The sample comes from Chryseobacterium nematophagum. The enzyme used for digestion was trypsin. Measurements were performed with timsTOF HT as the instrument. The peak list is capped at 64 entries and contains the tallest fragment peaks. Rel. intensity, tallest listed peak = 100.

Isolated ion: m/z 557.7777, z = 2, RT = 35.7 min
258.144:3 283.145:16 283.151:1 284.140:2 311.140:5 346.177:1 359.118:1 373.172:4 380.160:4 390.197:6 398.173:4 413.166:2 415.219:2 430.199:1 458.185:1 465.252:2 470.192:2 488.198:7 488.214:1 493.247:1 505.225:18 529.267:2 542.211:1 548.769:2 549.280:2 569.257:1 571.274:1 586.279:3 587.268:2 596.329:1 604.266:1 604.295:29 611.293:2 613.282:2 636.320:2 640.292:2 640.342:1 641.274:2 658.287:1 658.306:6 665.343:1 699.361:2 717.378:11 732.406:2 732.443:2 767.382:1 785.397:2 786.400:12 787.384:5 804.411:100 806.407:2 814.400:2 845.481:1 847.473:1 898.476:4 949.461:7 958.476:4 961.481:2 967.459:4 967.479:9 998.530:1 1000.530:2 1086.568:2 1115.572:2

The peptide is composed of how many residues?
Peptide length = 9 residues.

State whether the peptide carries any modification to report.
None to report.

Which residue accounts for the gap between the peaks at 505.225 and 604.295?
That is a gap of 99.070, so it matches valine (V) (residue mass 99.068).

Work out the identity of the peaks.
y_2-H2O = 258.144; a_2 = 283.145; b_2 = 311.140; int(DNE) = 359.118; y_3-NH3 = 373.172; b_3-H2O = 380.160; y_3 = 390.197; b_3 = 398.173; int(SLVD) = 415.219; y_4-NH3 = 488.198; b_4-H2O = 493.247; y_4 = 505.225; parent-H2O 2+ = 548.769; y_5-H2O = 586.279; y_5-NH3 = 587.268; y_5 = 604.295; y_6-H2O = 699.361; y_6 = 717.378; y_7-H2O = 786.400; y_7-NH3 = 787.384; y_7 = 804.411; y_8-H2O = 949.461; y_8 = 967.479

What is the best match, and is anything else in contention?
FYSLVDNEK
Confidence: almost certain

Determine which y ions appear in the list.
y3, y4, y5, y6, y7 and y8.

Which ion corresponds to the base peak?
m/z 804.411 is due to y_7, that is, the last 7 residues (SLVDNEK), charge 1+.